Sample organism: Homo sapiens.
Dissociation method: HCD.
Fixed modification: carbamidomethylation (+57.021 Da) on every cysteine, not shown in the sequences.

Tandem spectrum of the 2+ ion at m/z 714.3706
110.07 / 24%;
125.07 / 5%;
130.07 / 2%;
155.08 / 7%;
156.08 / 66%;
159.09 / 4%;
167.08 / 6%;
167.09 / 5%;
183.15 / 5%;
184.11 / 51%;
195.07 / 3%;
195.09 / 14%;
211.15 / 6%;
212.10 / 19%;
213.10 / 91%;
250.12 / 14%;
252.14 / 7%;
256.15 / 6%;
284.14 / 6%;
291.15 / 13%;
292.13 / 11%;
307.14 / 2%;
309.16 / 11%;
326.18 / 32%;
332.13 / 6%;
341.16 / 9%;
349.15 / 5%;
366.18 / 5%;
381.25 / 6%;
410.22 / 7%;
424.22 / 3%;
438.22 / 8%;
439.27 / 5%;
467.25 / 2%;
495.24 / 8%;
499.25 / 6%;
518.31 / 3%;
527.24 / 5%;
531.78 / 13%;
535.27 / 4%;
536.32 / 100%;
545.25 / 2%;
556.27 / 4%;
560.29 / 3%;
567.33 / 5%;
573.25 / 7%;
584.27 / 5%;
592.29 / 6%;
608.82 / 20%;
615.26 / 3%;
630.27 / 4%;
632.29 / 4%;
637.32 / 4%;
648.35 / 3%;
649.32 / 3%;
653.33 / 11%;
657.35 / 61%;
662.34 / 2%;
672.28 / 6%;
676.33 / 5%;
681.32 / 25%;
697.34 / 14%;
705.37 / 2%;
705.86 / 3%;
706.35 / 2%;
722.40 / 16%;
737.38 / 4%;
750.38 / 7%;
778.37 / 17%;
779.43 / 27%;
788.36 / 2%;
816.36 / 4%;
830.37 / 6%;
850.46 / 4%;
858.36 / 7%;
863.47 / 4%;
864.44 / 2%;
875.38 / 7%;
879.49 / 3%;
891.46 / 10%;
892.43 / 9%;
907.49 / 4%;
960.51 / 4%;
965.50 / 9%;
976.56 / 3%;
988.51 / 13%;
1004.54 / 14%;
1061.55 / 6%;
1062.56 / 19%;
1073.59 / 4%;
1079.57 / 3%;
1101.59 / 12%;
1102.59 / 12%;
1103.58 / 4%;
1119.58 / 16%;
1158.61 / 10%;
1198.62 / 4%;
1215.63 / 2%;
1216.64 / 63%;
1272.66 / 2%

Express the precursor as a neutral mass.
Computed: 1426.727 Da. Method: (m/z − 1.00728) × 2.

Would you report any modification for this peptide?
No, nothing to report.

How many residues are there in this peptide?
13 amino acid residues.

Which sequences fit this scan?
NPPGPWGWPLIGH (prob. 0.99)

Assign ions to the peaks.
mz,ion
110.07,imm H
155.08,internal-PG
156.08,y1
159.09,imm W
183.15,internal-PL-CO
184.11,a2
211.15,internal-PL
212.10,b2
213.10,y2
252.14,internal-PPG
256.15,internal-PW-CO
284.14,internal-PW
291.15,b3-H2O
292.13,b3-NH3
309.16,b3
326.18,y3
341.16,internal-GPW
349.15,b4-NH3
366.18,b4
381.25,internal-PLIG
438.22,internal-PGPW
439.27,y4
495.24,internal-PGPWG
527.24,internal-PWGW
531.78,y9²⁺
535.27,internal-PPGPW
536.32,y5
560.29,y10²⁺
592.29,internal-PPGPWG
608.82,y11²⁺
632.29,b6-NH3
657.35,y12²⁺
681.32,internal-PGPWGW
722.40,y6
737.38,internal-PWGWPL
779.43,y7
875.38,b8-NH3
965.50,y8
1062.56,y9
1119.58,y10
1198.62,b11-NH3
1215.63,b11
1216.64,y11
1272.66,b12

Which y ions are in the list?
y1, y2, y3, y4, y5, y6, y7, y8, y9, y10, y11 and y12.

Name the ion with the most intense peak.
That's y5 at m/z 536.32, in other words the last 5 residues (PLIGH), charge 1+.